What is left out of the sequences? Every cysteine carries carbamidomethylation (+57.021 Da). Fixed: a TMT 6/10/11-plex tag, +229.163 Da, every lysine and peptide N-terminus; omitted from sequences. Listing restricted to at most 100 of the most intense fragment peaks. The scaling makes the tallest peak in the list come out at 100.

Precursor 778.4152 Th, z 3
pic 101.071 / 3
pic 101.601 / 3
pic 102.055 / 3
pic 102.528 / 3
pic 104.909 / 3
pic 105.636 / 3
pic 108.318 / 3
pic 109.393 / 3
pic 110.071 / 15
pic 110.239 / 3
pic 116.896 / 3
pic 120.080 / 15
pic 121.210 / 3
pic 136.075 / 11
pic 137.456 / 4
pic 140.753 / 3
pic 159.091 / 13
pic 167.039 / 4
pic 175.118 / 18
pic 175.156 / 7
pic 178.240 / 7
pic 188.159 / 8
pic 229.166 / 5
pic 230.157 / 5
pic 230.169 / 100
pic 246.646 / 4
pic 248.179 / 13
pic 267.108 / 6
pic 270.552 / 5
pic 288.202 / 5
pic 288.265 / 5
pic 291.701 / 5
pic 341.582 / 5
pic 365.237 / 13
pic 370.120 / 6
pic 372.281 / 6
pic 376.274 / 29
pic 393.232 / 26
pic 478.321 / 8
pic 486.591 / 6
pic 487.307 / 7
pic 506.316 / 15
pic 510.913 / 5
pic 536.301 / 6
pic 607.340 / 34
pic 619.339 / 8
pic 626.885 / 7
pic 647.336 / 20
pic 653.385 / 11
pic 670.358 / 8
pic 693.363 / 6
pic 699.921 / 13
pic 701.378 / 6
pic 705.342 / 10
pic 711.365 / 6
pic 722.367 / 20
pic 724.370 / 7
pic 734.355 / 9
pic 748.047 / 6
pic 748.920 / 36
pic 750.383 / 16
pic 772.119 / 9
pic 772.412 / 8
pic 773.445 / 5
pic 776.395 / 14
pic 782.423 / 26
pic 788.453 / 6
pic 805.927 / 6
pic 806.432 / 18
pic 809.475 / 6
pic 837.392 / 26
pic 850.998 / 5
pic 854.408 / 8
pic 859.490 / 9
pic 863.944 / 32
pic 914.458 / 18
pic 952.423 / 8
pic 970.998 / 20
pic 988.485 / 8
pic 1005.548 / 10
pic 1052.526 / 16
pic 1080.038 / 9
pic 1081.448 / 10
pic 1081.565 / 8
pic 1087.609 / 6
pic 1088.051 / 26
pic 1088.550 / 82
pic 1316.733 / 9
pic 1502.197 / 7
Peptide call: YLFELKEDDDACK
Posterior probability: 99%
Close rivals: none close
Modifications: only the fixed ones
Theoretical neutral mass: 2332.2229 Da
Precursor mass error: +0.4 ppm
Matched intensity: 50%
Explained peaks: 230.169 -> tag ion, 748.920 -> b8++, 607.340 -> y3, 863.944 -> b10++, 376.274 -> y1, 393.232 -> b1, 782.423 -> b4, 837.392 -> y5, 970.998 -> y12++, 722.367 -> y4, 806.432 -> b9++, 914.458 -> y11++, 120.080 -> immonium F, 506.316 -> b2, 776.395 -> y9++, 365.237 -> a1, 653.385 -> b3, 136.075 -> immonium Y, 1081.448 -> y7, 705.342 -> y4-NH3, 478.321 -> a2, 952.423 -> y6, 772.412 -> precursor-H2O+++, 626.885 -> b6++, 487.307 -> internal KE, 536.301 -> y2, 102.055 -> immonium E

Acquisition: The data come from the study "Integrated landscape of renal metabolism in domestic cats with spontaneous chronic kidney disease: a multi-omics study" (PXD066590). Sample species: Felis catus. The sample: material: kidney cortex. The peptides result from digestion with trypsin. Acquisition was done on Orbitrap Fusion Lumos.